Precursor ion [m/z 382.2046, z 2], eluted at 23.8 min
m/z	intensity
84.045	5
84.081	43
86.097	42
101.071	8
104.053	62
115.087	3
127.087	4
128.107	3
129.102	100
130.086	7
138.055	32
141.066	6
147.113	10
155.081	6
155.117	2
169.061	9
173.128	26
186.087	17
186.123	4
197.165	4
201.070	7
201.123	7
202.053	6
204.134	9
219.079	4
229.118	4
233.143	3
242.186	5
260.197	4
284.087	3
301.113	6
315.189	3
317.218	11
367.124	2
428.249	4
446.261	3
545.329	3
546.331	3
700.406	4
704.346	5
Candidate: AM[Oxidation]VEIGK, very strong, 99%
Modifications: oxidation on M2; Error: +0.1 ppm; Bond coverage: 5 of 6; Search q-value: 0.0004; From protein: Pyrimidine-nucleoside phosphorylase (pdp, A0A0B6ADV4); Order taken from the database: A1-M2
Ion assignments:
129.102  y1-18
104.053  imm(M)
84.081  imm(K-17)
86.097  imm(L/I)
317.218  y3
147.113  y1
204.134  y2
130.086  y1-17
201.070  b2-18
155.081  b2-64
84.045  imm(E-18)
219.079  b2
428.249  y4-18
186.123  y2-18
446.261  y4
545.329  y5

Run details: Taxonomy: Priestia megaterium NBRC 15308 = ATCC 14581. Recorded for this sample: strain: NBRC 15308 (ATCC 14581). Digestion was done with trypsin. Analysis was carried out on Q Exactive.